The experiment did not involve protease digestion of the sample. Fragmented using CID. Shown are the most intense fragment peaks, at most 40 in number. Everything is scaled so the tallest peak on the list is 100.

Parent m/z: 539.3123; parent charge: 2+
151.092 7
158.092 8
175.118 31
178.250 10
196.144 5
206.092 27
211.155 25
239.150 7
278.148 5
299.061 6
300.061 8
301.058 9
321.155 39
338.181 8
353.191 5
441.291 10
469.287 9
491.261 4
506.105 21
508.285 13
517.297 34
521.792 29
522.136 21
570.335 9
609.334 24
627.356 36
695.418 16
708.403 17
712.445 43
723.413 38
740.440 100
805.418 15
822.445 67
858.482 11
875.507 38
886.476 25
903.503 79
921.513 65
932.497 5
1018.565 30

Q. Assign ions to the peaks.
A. 740.440 -> b_7 | 903.503 -> b_8 | 822.445 -> y_7 | 921.513 -> y_8 | 712.445 -> a_7 | 321.155 -> y_2-17 | 875.507 -> a_8 | 723.413 -> b_7-17 | 627.356 -> b_6 | 175.118 -> y_1 | 886.476 -> b_8-17 | 609.334 -> y_5 | 708.403 -> y_6 | 805.418 -> y_7-17 | 508.285 -> y_4 | 441.291 -> a_4 | 469.287 -> b_4 | 570.335 -> b_5 | 338.181 -> y_2 | 158.092 -> y_1-17 | 239.150 -> b_2-17 | 353.191 -> b_3-17 | 491.261 -> y_4-17

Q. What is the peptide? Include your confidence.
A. RVNVTGIYR
Assignment confidence: high

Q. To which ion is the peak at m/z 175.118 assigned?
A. m/z 175.118: y_1, the last residue (R), charge 1+.

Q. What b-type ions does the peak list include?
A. b4, b5, b6, b7 and b8.

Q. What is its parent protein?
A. DNA replication licensing factor MCM4 (MCM4, P33991), residues 387 to 395.